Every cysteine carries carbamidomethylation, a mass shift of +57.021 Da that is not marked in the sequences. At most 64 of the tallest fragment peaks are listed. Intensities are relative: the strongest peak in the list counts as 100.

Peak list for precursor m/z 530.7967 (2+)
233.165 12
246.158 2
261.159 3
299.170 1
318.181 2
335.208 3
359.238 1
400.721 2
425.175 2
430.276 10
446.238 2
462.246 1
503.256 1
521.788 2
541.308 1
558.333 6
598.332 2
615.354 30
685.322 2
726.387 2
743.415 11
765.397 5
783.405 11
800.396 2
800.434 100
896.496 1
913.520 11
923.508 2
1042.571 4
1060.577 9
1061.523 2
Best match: VQAFANALAR
ID confidence: 99%
Modifications: none | Chemical formula: C47H77N15O13 | Monoisotopic mass: 1059.5825 Da | Precursor mass error: -3.5 ppm | Share of listed intensity explained: 20% | Bond coverage: 4 of 9 | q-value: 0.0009 | Source protein: Galactokinase (galK, A0A2N8HAS3) | Protein positions: 280-289 | Species: Akkermansia muciniphila
Fragment matches:
233.165 12 ?
246.158 2 ?
261.159 3 ?
299.170 1 b(3)
318.181 2 ?
335.208 3 ?
359.238 1 y(3)
400.721 2 ?
425.175 2 ?
430.276 10 y(4)
446.238 2 b(4)
462.246 1 ?
503.256 1 ?
521.788 2 precursor-H2O(2+)
541.308 1 ?
558.333 6 ?
598.332 2 y(6)-NH3
615.354 30 y(6)
685.322 2 b(7)-NH3
726.387 2 ?
743.415 11 ?
765.397 5 ?
783.405 11 ?
800.396 2 ?
800.434 100 ?
896.496 1 ?
913.520 11 ?
923.508 2 ?
1042.571 4 ?
1060.577 9 ?
1061.523 2 ?

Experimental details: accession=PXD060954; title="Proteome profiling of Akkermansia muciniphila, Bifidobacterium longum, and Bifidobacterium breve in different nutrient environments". The sample originates from Akkermansia muciniphila ATCC BAA-835. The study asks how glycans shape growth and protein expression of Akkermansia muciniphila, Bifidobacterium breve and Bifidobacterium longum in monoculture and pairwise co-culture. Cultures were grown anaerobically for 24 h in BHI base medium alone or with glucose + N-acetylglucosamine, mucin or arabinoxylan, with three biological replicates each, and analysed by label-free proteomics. Sample conditions: strain: ATCC BAA-835; treatment: monoculture; medium: BHI base medium; material: cell pellet; time: 24 h. The proteins had been digested by trypsin. Note that the instrument was timsTOF Pro.